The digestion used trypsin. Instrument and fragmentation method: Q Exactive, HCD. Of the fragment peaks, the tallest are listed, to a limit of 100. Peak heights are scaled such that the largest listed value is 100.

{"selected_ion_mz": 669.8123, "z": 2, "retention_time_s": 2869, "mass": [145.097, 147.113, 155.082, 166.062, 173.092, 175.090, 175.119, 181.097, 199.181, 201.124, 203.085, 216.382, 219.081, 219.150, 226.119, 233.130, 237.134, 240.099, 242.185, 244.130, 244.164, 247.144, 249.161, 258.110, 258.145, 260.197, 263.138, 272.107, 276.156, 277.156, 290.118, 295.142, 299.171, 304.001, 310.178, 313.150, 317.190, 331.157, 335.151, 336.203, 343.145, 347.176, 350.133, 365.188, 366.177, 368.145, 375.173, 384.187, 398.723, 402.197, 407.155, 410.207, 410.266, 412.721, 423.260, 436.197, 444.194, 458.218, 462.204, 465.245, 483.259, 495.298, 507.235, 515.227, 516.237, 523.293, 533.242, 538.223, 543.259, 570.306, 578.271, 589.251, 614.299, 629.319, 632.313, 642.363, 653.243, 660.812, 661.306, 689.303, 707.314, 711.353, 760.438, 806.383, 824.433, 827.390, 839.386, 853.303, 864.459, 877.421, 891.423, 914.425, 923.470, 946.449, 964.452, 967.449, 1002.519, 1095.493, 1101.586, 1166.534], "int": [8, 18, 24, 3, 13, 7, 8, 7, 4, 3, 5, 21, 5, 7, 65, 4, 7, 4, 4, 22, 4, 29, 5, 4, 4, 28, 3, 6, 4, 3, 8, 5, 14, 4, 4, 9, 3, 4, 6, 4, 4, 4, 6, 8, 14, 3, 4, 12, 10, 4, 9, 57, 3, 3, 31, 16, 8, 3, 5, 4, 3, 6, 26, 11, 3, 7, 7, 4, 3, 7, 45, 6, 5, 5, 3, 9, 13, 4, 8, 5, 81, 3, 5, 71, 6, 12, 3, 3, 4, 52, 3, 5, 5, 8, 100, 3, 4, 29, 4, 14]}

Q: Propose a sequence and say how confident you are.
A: ATAMSAVEAATC[+57.0215]R
Confidence: almost certain

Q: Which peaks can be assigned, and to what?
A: 145.10 a2, 155.08 b2-H2O, 173.09 b2, 175.09 internal-AM-CO, 175.12 y1, 203.09 internal-AM, 219.08 internal-MS, 226.12 b3-H2O, 244.13 b3, 258.15 internal-SAV, 272.11 internal-AMS-H2O, 290.12 internal-AMS, 335.15 y2, 347.18 a4, 375.17 b4, 436.20 y3, 444.19 b5-H2O, 462.20 b5, 507.24 y4, 515.23 b6-H2O, 533.24 b6, 578.27 y5, 614.30 b7-H2O, 632.31 b7, 660.81 precursor-H2O^2, 661.31 precursor-NH3^2, 689.30 y6-H2O, 707.31 y6, 806.38 y7, 877.42 y8, 946.45 y9-H2O, 964.45 y9, 1095.49 y10, 1166.53 y11